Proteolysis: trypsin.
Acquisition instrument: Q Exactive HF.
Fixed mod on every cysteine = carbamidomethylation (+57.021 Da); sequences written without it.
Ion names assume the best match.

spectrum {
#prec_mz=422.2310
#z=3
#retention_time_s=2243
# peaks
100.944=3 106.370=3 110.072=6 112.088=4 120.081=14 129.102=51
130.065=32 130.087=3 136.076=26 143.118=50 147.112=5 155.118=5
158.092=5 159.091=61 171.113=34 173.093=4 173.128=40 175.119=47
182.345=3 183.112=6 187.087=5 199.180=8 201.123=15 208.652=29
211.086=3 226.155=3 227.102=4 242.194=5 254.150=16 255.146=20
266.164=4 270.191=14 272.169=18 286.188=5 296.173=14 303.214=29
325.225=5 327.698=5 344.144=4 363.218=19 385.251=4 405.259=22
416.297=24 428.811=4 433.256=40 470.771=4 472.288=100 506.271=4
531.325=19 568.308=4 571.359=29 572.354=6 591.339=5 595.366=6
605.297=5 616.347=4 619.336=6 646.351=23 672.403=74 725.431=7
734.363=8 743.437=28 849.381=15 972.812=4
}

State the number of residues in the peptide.
A total of 9 residues.

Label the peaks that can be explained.
imm R-NH3: 112.088
imm Y: 136.076
y1-NH3: 158.092
imm W: 159.091
y1: 175.119
y3++: 208.652
a2: 242.194
y4++: 266.164
b2: 270.191
y2-NH3: 286.188
y2: 303.214
DDL internal: 344.144
a3: 405.259
y3: 416.297
b3: 433.256
y4: 531.325
a4: 591.339
b4: 619.336
y5: 646.351
b5: 734.363
b6: 849.381

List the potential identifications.
RLYWDDLKR - 99%
Likely co-fragmented peptide: VATVSLPR (2+), giving b2 171.113, y2 272.169, y4 472.288, y5 571.359, y6 672.403, y7 743.437